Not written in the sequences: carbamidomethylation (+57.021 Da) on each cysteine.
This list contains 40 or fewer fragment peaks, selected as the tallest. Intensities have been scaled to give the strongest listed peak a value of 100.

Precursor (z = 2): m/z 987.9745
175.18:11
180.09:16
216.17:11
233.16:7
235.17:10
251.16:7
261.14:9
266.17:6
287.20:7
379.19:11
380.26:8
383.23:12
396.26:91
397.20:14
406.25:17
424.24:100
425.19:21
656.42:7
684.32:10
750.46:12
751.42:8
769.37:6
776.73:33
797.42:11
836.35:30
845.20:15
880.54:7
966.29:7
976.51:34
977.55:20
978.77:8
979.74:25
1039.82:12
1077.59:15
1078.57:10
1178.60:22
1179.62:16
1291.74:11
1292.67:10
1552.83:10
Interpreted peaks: 175.18 = y1; 383.23 = y3; 750.46 = y6; 976.51 = y8; 1077.59 = y9; 1178.60 = y10; 1291.74 = y11; 776.73 = y13 2+; 845.20 = y14 2+; 216.17 = b3; 287.20 = b4; 424.24 = b5; 684.32 = b7; 797.42 = b8; 406.25 = b5-H2O; 396.26 = a5; 656.42 = a7; 769.37 = a8; 425.19 = b5 iso1; 977.55 = y8 iso1; 1179.62 = y10 iso1; 1292.67 = y11 iso1
Proposed peptide: SAGAHPYLTTPEHTEHAR (very strong)
PTMs: none
Elemental formula: C85H127N27O28
Monoisotopic mass: 1973.9344 Da
Error: +0.0 ppm
Backbone bonds with an ion: 10 of 17
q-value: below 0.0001
Organism: Mycolicibacterium smegmatis
Observed mass: 1973.934 Da
Order not shown by the fragments: S1-G3, P6-Y7, P11-E12, H13-E15, H16-A17

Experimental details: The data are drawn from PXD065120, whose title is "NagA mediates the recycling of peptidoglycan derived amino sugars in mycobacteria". The sample analysed here came from Mycolicibacterium smegmatis. Sample conditions: material: whole cells; medium: Middlebrook 7H9; time: mid-exponential phase (OD600 0.8); genotype: wild type. enzyme=trypsin. Mass spectrometer used: Orbitrap Fusion. Fragments were measured at unit resolution, so match them within 0.5 m/z.